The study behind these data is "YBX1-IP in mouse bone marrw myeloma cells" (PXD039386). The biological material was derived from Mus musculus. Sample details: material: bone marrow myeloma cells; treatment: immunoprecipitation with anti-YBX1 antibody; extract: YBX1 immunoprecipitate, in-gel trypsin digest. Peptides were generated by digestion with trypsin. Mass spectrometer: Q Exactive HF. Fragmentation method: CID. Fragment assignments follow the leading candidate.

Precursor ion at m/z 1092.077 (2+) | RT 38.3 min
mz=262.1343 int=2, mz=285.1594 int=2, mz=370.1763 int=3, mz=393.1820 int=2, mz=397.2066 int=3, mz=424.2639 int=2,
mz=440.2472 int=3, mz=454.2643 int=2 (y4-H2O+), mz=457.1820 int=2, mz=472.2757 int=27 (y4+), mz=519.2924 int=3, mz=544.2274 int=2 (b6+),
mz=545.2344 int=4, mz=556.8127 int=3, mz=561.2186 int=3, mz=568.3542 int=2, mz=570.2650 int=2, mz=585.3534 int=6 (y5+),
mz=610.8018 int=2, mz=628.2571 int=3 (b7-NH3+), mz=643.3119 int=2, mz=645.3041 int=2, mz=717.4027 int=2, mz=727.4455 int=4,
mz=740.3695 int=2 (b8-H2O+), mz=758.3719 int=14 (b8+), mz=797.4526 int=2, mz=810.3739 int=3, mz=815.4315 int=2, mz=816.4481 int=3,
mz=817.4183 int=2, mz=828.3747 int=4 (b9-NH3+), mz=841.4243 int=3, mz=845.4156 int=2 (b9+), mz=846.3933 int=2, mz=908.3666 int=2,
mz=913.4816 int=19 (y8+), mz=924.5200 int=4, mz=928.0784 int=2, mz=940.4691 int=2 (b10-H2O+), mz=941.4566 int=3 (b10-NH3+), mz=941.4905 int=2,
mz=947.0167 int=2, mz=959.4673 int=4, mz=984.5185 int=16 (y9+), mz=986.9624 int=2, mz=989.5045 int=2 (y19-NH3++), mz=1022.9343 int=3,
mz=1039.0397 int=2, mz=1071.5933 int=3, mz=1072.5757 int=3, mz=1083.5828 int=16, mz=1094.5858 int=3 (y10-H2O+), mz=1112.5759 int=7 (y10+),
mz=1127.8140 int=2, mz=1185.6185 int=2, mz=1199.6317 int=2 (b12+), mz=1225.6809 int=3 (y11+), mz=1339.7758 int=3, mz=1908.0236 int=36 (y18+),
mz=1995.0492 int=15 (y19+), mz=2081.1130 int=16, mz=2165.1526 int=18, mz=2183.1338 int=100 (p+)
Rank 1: TSSPGNTLSLLQAPC[Carbamidomethyl]ALPLDK, probability 99%
Modifications: carbamidomethylation on C15 | Calculated monoisotopic mass: 2182.1304 Da | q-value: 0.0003 | Source protein: Phosphatidylinositol-3,5-bisphosphate 3-phosphatase MTMR3 (Mtmr3, Q8K296) | Measured neutral mass: 2182.139 Da | Order not shown by the fragments: T1-S2, P4-N6, T7-L8, P14-A16, P18-K21